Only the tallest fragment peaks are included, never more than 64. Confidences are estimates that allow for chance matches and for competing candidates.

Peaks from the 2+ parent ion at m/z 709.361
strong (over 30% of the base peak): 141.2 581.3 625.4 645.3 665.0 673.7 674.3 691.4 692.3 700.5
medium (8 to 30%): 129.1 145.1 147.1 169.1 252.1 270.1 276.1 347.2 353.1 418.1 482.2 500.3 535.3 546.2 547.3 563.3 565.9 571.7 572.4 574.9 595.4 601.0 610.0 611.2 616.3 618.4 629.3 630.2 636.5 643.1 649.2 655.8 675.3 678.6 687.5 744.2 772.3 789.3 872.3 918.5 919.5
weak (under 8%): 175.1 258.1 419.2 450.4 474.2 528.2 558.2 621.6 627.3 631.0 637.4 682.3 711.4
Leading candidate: APTTEEDKKAAEK
Chance of being right: 0.99
Other possibilities: none found
Mods: none; Theoretical neutral mass: 1416.7096 Da; Bonds covered: 11 of 12; From protein: Eukaryotic translation initiation factor 3 subunit C (Eif3c, Q8R1B4); Location: 258-270; Taxon: Mus musculus; Precursor neutral mass: 1416.707 Da
Interpreted peaks:
* 147.1 = y1
* 276.1 = y2
* 347.2 = y3
* 418.1 = y4
* 546.2 = y5
* 674.3 = y6
* 789.3 = y7
* 918.5 = y8
* 574.9 = y10 2+
* 625.4 = y11 2+
* 673.7 = y12 2+
* 169.1 = b2
* 270.1 = b3
* 500.3 = b5
* 629.3 = b6
* 744.2 = b7
* 872.3 = b8
* 129.1 = y1-H2O
* 258.1 = y2-H2O
* 528.2 = y5-H2O
* 252.1 = b3-H2O
* 353.1 = b4-H2O
* 482.2 = b5-H2O
* 611.2 = b6-H2O
* 141.2 = a2
* 700.5 = precursor-H2O 2+
* 419.2 = y4 isotope
* 547.3 = y5 isotope
* 675.3 = y6 isotope
* 919.5 = y8 isotope

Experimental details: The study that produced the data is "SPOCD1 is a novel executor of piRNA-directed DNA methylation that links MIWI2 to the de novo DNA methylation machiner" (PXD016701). organism=Mus musculus. The study asks how the piRNA-guided protein MIWI2 directs de novo DNA methylation of young transposable elements in male foetal germ cells. Anti-HA affinity purifications from foetal testes of mice carrying HA-tagged SPOCD1 were compared with the same purification from wild-type testes to find SPOCD1-associated proteins, with lysates treated with benzonase. Digestion of the proteins employed trypsin. The mass spectrometer used was Orbitrap Fusion Lumos, with HCD as the fragmentation method. Expect fragment mass errors of up to 0.5 m/z.